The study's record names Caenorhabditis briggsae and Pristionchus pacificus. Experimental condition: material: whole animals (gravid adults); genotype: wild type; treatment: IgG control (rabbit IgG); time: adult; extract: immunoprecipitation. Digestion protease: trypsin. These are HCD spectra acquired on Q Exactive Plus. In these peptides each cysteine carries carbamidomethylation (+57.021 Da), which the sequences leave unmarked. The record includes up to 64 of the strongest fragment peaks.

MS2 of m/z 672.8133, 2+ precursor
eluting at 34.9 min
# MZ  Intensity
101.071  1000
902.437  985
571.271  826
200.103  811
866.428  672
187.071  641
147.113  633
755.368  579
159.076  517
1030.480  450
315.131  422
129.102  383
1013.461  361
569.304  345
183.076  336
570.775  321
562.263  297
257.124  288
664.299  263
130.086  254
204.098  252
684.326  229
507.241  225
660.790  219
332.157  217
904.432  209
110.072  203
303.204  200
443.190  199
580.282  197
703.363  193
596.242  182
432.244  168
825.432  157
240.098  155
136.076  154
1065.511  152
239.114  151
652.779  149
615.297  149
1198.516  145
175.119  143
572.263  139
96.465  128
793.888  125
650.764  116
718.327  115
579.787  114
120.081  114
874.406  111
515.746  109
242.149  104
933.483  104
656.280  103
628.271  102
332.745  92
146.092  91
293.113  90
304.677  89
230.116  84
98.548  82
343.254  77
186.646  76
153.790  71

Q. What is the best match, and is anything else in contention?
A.
1) DAQQFADHEGVK (secure)

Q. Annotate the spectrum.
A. {"101.071": "Imm-Q", "110.072": "Imm-H", "120.081": "Imm-F", "129.102": "y1-H2O", "130.086": "y1-NH3", "147.113": "y1", "159.076": "a2", "187.071": "b2", "200.103": "internal-AQ", "257.124": "internal-QQ", "303.204": "y3", "315.131": "b3", "432.244": "y4", "443.190": "b4", "507.241": "y9-NH3++", "515.746": "y9++", "569.304": "y5", "570.775": "y10-H2O++", "571.271": "y10-NH3++", "579.787": "y10++", "615.297": "y11++", "664.299": "prec-NH3++", "684.326": "y6", "755.368": "y7", "902.437": "y8", "1013.461": "y9-NH3", "1030.480": "y9", "1198.516": "b11"}

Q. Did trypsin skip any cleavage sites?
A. The peptide contains none.

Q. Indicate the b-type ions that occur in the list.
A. b2, b3, b4 and b11.